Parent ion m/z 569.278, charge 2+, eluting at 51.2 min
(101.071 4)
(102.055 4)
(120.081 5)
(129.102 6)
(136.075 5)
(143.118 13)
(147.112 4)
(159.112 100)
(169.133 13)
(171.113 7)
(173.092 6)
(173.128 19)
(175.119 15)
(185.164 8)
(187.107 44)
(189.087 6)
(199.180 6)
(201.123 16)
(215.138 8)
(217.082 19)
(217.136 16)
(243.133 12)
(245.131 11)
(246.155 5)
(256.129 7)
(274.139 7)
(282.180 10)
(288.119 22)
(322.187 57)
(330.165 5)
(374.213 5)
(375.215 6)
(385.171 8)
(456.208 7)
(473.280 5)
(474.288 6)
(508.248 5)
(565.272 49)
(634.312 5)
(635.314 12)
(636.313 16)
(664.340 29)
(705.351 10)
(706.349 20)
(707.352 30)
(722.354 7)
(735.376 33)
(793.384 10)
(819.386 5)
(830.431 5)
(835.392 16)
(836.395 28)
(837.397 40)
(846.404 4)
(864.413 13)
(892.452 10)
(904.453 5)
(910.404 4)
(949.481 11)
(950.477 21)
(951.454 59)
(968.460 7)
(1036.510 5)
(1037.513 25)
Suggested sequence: SVSEAVGADFR
How sure: 99%
PTMs: none; Calculated mass: 1136.5462 Da; Intensity explained: 52%; Bond coverage: 8 of 10; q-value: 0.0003; Protein match: Dihydroorotate dehydrogenase (quinone), mitochondrial (AXG93_2278s1050, A0A176WFY0); Protein positions: 459-469; Observed mass: 1136.541 Da; Residues the ladder does not order: S1-V2, A8-D9
What each peak is:
- 102.055: imm(E)
- 120.081: imm(F)
- 143.118: int. AV-CO
- 159.112: a2
- 171.113: int. AV
- 175.119: y1
- 187.107: b2
- 189.087: int. SE-CO
- 217.082: int. SE
- 256.129: b3-H2O
- 274.139: b3
- 288.119: int. SEA
- 322.187: y2
- 385.171: b4-H2O
- 456.208: b5-H2O
- 508.248: y4
- 565.272: y5
- 664.340: y6
- 735.376: y7
- 846.404: y8-H2O
- 864.413: y8
- 951.454: y9

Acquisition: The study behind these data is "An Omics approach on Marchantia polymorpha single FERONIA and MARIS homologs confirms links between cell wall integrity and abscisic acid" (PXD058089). The sample analysed here came from Marchantia polymorpha. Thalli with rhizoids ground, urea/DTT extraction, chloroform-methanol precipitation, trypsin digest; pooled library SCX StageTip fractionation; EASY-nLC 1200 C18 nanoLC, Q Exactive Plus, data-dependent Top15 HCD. Recorded for this sample: run type: fraction series; material: thallus with rhizoids; pooled conditions: Tak-1, Tak-2, Mpfer-1, Mpmri-1; extract: strong cation exchange fractionation; fraction: SCX fraction 6. Enzyme used for proteolysis: trypsin. Data were collected with HCD fragmentation on Q Exactive Plus.